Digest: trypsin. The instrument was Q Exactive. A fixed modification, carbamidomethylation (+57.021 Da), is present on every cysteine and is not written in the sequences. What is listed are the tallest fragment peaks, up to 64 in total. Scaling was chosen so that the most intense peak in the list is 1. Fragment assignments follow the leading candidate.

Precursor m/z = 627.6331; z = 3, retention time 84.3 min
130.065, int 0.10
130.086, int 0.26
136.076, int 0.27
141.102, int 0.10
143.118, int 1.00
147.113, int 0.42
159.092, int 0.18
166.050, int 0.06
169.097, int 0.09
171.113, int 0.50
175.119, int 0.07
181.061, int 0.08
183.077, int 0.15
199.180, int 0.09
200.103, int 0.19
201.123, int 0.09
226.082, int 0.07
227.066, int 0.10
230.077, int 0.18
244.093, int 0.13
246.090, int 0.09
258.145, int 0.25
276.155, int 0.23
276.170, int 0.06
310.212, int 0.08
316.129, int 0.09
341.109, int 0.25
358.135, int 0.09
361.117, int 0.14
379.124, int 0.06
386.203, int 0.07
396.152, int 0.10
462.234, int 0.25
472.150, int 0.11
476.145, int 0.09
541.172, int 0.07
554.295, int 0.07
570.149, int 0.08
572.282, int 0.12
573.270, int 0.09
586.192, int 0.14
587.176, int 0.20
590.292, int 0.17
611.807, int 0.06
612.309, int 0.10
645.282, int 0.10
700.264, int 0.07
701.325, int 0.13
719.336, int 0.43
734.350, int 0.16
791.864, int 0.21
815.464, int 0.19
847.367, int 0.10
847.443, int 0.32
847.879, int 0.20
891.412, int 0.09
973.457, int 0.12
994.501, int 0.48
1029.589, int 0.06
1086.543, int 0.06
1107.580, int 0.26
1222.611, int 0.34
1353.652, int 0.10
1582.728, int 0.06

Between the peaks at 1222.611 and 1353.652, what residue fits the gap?
A residue mass of 131.040, that of methionine (M), matches the observed gap of 131.041.

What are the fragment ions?
y1 +K 147.113 | y2 +E 276.155 | y3 +W 462.234 | y4 +Q 590.292 | y5 +E 719.336 | y7 +FK 994.501 | y8 +L 1107.580 | y8 2+ 554.295 | y9 +D 1222.611 | y9 2+ 611.807 | y10 +M 1353.652 | y11 2+ +N 734.350 | y12 +D 1582.728 | y12 2+ 791.864 | y14 2+ +AQ 891.412 | b2 +VA 171.113 | y1-NH3 130.086 | y2-H2O 258.145 | y4-H2O 572.282 | y4-NH3 573.270 | y5-H2O 701.325 | a2 143.118 | internal-AQ 200.103 | internal-DN 230.077 | internal-QD 244.093 | internal-NM 246.090 | internal-FK 276.170 | internal-WE 316.129 | internal-QDN 358.135 | internal-DNM 361.117 | internal-KEQ 386.203 | internal-DNMD 476.145 | W immonium 159.092

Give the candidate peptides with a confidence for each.
VAQDNMDLFKEQWEK 0.99

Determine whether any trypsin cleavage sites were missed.
1 (after K10).

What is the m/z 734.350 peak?
Assignment for m/z 734.350: y11 2+, i.e. the last 11 residues (NMDLFKEQWEK), charge 2+.